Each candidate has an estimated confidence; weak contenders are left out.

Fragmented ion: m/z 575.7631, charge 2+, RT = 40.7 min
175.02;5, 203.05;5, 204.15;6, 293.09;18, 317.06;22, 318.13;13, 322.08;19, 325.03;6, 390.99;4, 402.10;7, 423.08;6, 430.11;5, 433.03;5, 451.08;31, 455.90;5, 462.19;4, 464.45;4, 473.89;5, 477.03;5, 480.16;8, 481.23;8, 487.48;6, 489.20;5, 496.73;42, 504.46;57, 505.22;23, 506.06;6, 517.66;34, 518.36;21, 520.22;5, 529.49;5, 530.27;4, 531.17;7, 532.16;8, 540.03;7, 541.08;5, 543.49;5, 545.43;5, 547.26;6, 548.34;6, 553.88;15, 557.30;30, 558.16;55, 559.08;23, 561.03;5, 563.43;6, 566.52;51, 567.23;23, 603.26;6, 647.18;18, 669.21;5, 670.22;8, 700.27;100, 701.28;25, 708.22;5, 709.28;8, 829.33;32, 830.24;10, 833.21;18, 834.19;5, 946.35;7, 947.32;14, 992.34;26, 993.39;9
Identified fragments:
* 204.15 = y2+
* 318.13 = y3+
* 322.08 = b3+
* 423.08 = a4+
* 433.03 = b4-H2O+
* 451.08 = b4+
* 496.73 = y8++
* 532.16 = y9++
* 566.52 = prec-H2O++
* 603.26 = y5+
* 647.18 = b6+
* 700.27 = y6+
* 701.28 = y6+ M+1
* 829.33 = y7+
* 830.24 = y7+ M+1
* 833.21 = b7+
* 834.19 = b7+ M+1
* 947.32 = b8+
* 992.34 = y8+
* 993.39 = y8+ M+1
Top hit: SAM[Dioxidation]EPVWNGK
How sure: 0.90
Chemical formula: C49H75N13O17S
Monoisotopic mass: 1149.5125 Da
Error: -0.7 ppm
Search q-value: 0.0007
Protein match: Dihydrolipoyllysine-residue acetyltransferase component of pyruvate dehydrogenase complex (aceF, P06959)
Location: 578-587
Observed mass: 1149.512 Da

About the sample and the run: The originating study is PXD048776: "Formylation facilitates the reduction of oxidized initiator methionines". The analysed material came from Escherichia coli. Sample details: method: C18 nanoLC, Orbitrap Fusion Lumos, positive mode, DDA CID. Digest: trypsin. Peptides were fragmented with CID. Fragment m/z values are accurate only to about 0.5.